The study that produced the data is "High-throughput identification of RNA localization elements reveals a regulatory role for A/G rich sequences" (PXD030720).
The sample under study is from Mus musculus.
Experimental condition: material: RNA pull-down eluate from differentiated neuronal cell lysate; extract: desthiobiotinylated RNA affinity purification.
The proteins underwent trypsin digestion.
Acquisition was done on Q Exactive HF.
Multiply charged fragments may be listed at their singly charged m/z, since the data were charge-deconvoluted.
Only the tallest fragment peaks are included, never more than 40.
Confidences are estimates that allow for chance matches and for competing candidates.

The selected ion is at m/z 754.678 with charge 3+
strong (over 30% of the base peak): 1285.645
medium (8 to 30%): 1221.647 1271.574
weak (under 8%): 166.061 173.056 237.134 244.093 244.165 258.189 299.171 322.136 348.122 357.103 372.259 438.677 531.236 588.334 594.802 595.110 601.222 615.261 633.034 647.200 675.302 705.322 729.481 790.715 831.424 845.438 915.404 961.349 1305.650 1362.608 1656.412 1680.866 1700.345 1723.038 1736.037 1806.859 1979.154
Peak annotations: 1285.65 -> y11; 1221.65 -> y11-CH4SO; 244.17 -> y2; 173.06 -> b2; 357.10 -> b4-H2O; 244.09 -> internal-QD; 831.42 -> y7; 372.26 -> y3; 588.33 -> y5; 594.80 -> y10(2+)
Proposed peptide: GDSDNSSSQVPPM(+15.99)LQDTDKPK, probability 0.90
Modified residues: oxidation on M13; Explained intensity: 70%; Bonds covered: 7 of 20; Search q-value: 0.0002; From protein: Protein LYRIC (Mtdh, Q80WJ7); Position in protein: 524-544; Protein's organism: Mus musculus